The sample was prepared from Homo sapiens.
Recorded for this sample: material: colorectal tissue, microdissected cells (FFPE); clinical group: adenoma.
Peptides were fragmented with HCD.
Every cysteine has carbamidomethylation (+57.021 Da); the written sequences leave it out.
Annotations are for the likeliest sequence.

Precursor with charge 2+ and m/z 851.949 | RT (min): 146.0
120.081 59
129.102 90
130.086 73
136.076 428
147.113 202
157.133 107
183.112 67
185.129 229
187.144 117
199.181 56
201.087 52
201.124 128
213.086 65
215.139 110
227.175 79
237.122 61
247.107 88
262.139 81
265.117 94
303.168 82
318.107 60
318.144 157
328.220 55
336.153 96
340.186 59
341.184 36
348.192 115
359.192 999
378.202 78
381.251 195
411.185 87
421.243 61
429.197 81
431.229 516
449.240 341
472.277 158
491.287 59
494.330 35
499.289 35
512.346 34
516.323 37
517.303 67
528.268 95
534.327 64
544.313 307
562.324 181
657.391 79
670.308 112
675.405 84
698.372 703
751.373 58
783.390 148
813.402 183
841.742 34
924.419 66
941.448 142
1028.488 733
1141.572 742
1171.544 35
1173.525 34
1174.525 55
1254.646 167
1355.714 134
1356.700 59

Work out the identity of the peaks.
129.102: y1-H2O
130.086: y1-NH3
136.076: Imm-Y
147.113: y1
157.133: a2
183.112: internal-LS-H2O
185.129: b2
187.144: internal-TI-CO
199.181: internal-IL-CO
201.124: internal-LS
213.086: internal-DP
215.139: internal-TI
227.175: internal-IL
237.122: internal-YT-CO
247.107: internal-YT-H2O
262.139: y2
265.117: internal-YT
318.144: internal-AYT-H2O
328.220: internal-TIL
336.153: internal-AYT
340.186: internal-PEL
341.184: y3-H2O
348.192: b3
359.192: y3
378.202: internal-YTI
421.243: a4
431.229: b4-H2O
449.240: b4
472.277: y4
491.287: internal-YTIL
534.327: a5
544.313: b5-H2O
562.324: b5
657.391: b6-H2O
675.405: b6
698.372: y6
751.373: y13-NH3++
813.402: y7
941.448: y8
1028.488: y9
1141.572: y10
1254.646: y11
1355.714: y12

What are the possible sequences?
IAYTILSQDPELPDK
Confidence in the match: near certain, 99%